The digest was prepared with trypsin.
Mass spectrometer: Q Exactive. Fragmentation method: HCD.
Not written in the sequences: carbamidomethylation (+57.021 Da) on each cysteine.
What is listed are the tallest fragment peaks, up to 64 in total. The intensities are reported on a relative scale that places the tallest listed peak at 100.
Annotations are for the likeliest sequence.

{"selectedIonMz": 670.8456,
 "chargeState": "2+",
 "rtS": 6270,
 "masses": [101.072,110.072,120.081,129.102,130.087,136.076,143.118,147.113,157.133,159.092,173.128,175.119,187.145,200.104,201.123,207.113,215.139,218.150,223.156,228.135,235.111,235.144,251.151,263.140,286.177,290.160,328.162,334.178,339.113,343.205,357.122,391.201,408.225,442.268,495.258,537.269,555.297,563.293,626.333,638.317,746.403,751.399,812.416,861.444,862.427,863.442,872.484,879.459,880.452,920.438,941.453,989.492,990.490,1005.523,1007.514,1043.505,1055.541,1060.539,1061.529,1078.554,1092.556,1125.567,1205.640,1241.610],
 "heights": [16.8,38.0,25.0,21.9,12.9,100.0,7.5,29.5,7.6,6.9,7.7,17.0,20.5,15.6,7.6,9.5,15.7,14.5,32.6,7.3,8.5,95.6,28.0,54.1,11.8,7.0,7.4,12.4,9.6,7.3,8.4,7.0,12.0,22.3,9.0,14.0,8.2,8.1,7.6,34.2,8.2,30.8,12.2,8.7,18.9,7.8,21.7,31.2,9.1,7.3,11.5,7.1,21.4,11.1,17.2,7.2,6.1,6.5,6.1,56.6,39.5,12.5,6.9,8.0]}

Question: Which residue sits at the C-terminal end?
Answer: K, that is, lysine.

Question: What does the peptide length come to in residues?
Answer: Residue count: 11.

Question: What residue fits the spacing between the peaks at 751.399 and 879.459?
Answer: The match is glutamine (Q): gap 128.060, residue mass 128.059.

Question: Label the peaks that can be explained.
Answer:
147.113,y1
218.150,y2
408.225,y3
537.269,y4
638.317,y5
751.399,y6
879.459,y7
1007.514,y8
1078.554,y9
1241.610,y10
263.140,b2
334.178,b3
129.102,y1-H2O
130.087,y1-NH3
201.123,y2-NH3
391.201,y3-NH3
861.444,y7-H2O
862.427,y7-NH3
990.490,y8-NH3
495.258,y8-H2O^2
1060.539,y9-H2O
1061.529,y9-NH3
235.144,a2
187.145,LT-CO internal
200.104,AQ internal
215.139,LT internal
328.162,AQQ internal
101.072,Imm-Q
136.076,Imm-Y
159.092,Imm-W

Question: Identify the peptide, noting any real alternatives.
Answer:
1. VYAQQLTEW[Trp->Kynurenin]AK - probable, 90%

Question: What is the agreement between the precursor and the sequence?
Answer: The theoretical value, m/z 670.8459, yields a relative error of -0.4 ppm.

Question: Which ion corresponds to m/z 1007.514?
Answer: That peak, m/z 1007.514, is y8: the last 8 residues (QQLTEWAK), charge 1+.

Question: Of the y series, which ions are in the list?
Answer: y1, y2, y3, y4, y5, y6, y7, y8, y9 and y10.